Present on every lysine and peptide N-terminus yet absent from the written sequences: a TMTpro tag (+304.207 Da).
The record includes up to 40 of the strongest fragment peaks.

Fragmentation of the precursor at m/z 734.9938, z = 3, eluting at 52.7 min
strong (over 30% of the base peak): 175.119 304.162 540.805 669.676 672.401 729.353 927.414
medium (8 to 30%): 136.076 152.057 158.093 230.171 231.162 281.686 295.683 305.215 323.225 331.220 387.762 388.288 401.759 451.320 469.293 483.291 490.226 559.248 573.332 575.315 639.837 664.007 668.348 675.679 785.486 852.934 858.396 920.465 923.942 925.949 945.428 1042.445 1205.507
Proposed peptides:
- REVLYDS[Phospho]EGLS[Phospho]ADER (prob. 99%)
Mods: phosphorylation on S7 and phosphorylation on S11
Theoretical neutral mass: 2201.9568 Da
Share of listed intensity explained: 60%
Bond coverage: 8 of 14
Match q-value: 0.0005
Protein: Splicing factor, arginine/serine-rich 19 (Scaf1, Q5U4C3)
Organism: Mus musculus
Precursor neutral mass: 2201.960 Da
Ions assigned: {"immonium Y": 136.076, "y1-NH3": 158.093, "y1": 175.119, "b1^2+": 231.162, "b2^2+": 295.683, "y2": 304.162, "tag ion": 305.215, "b4^2+": 401.759, "b5^2+": 483.291, "y4": 490.226, "b6^2+": 540.805, "y5-H3PO4": 559.248, "b2-NH3": 573.332, "b7-H3PO4^2+": 575.315, "b8-H3PO4^2+": 639.837, "b9-H3PO4^2+": 668.348, "b3-NH3": 672.401, "y7-H3PO4": 729.353, "b4-NH3": 785.486, "y8-H3PO4": 858.396}

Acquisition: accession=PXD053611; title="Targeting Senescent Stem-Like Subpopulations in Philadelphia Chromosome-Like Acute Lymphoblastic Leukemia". Taxonomy: Mus musculus. Conditions of this sample: run type: fraction series; material: leukemia cells from xenograft; health: CRLF2-rearranged Ph-like B-cell acute lymphoblastic leukemia; treatment: ruxolitinib in vivo; extract: TiO2 phosphopeptide enrichment; mixed channels: ruxolitinib 0, 3, 7, 28, 56 days in two xenograft models; fraction: 9. Protease used: trypsin. Spectra were recorded on Q Exactive HF using HCD fragmentation.